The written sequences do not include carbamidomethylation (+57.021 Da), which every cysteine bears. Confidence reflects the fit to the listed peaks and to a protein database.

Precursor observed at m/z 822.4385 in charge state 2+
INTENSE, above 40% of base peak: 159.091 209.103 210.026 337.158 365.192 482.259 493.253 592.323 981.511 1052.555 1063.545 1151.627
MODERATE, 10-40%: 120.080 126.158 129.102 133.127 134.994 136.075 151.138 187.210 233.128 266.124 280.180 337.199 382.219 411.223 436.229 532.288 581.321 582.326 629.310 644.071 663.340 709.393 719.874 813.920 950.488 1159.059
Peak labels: 151.138: y1 +K(+4.03), 280.180: y2 +E, 411.223: y3 +M, 482.259: y4 +A, 581.321: y5 +V, 981.511: y9, 1052.555: y10 +A, 1151.627: y11 +V, 365.192: b4, 493.253: b5 +Q, 592.323: b6 +V, 950.488: b10, 1063.545: b11 +L, 532.288: b11²⁺, 133.127: y1-H2O, 337.199: a4, 813.920: p-NH3²⁺, 266.124: HQ internal, 436.229: LGHQ internal
Putative peptide: GLGHQVATDALVAMEK(+4.03)
Confidence: almost certain
Modifications: a SILAC label on K16
Calculated monoisotopic mass: 1642.8650 Da
Explained intensity: 58%
Protein: RNA-splicing ligase RtcB homolog (RTCB, Q9Y3I0)
Measured neutral mass: 1642.862 Da

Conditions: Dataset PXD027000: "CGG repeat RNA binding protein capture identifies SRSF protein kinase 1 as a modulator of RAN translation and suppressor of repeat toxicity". Derived from Homo sapiens. Sample details: strain: HEK293T; material: cells; extract: FLAG pull-down of PP7-tagged RNA. Enzyme: trypsin. Mass spectrometer: Orbitrap Fusion. Fragmentation method: HCD.